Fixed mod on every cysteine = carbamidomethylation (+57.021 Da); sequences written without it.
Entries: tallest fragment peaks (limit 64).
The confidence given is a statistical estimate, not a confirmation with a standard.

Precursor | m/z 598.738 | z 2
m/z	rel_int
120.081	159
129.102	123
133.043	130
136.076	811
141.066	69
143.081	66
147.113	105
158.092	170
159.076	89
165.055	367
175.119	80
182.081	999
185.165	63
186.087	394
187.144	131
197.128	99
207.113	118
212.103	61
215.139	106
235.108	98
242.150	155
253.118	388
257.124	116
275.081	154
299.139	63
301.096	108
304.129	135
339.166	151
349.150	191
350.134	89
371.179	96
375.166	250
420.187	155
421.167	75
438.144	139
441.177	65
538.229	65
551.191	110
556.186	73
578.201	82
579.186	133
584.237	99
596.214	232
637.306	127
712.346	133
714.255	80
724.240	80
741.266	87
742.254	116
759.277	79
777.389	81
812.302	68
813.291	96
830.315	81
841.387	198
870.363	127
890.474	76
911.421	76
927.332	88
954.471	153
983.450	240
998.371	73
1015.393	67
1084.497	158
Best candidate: GTCNYYANAY, 99%
Modifications: only the fixed ones | Bonds covered: 6 of 9 | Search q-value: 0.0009 | Source protein: Collagen alpha-1(IV) chain (COL4A1, P02462) | Protein positions: 1620-1629 | Precursor neutral mass: 1195.461 Da
Peak assignments:
133.04 → immonium C(cam)
136.08 → immonium Y
141.07 → b2-H2O
158.09 → int AN-CO
159.08 → b2
182.08 → y1
186.09 → int AN
235.11 → y2-H2O
253.12 → y2
257.12 → int ANA
275.08 → int CN
301.10 → b3-H2O
349.15 → y3-H2O
350.13 → y3-NH3
420.19 → y4-H2O
421.17 → y4-NH3
438.14 → int CNY
441.18 → int NYY
578.20 → b5-H2O
579.19 → b5-NH3
584.24 → y5-NH3
596.21 → b5
741.27 → b6-H2O
742.25 → b6-NH3
759.28 → b6
812.30 → b7-H2O
813.29 → b7-NH3
830.32 → b7
927.33 → b8-NH3
998.37 → b9-NH3
1015.39 → b9

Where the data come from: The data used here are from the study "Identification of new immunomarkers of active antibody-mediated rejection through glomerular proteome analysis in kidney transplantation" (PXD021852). Sample source (organism): Homo sapiens. Sample conditions: material: laser-microdissected glomeruli from FFPE kidney allograft biopsy. For digestion, trypsin was used. The spectra were recorded on Orbitrap Fusion Lumos.